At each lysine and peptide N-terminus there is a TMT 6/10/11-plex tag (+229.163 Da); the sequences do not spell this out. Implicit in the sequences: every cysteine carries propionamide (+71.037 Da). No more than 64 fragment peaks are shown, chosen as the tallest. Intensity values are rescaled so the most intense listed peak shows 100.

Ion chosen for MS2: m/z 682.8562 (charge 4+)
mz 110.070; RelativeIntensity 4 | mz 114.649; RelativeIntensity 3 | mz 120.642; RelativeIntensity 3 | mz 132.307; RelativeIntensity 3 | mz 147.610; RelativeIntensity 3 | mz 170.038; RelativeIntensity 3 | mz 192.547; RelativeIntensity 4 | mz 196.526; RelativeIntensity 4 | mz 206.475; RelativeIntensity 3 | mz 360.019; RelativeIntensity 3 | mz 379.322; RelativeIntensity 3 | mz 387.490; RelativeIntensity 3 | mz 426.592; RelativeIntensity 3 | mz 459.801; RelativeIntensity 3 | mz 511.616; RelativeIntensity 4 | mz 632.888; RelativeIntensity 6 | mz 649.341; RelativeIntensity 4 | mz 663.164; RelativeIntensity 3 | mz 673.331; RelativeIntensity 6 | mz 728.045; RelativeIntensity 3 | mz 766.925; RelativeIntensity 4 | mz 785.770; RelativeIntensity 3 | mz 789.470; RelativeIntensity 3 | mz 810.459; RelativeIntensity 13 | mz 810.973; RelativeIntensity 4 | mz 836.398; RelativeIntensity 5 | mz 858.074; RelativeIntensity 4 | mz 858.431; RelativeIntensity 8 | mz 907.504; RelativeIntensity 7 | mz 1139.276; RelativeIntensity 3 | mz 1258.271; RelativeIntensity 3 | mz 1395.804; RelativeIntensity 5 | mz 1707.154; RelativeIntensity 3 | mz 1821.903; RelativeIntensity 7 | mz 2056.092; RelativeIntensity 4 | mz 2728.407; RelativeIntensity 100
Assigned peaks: y5 = 810.459 | y6 +P = 907.504 | y7++ +K = 632.888 | y8 +M = 1395.804 | y9++ +H = 766.925 | y13 = 2056.092 | b4 = 673.331 | b5 +Y = 836.398 | b11 = 1821.903 | p = 2728.407 | Imm-H = 110.070
Candidate sequences:
#1 EQADYCVSHMKPYVDGK (fairly confident, 90%)
Modifications: only the fixed ones | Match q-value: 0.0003 | From protein: Spectrin alpha chain, non-erythrocytic 1 (Sptan1, P16546) | Species: Mus musculus | Order taken from the database: E1-D4, C6-S8, Y13-K17

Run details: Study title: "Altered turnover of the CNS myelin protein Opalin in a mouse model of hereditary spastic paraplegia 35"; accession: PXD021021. Origin (species): Mus musculus. Sample details: material: brain myelin; mixed conditions: wild type and FA2H knockout at 6, 13 and 17 months. Enzyme: trypsin. Spectra were acquired on LTQ Orbitrap Velos. Charge deconvolution was applied to those fragments whose charge was readable.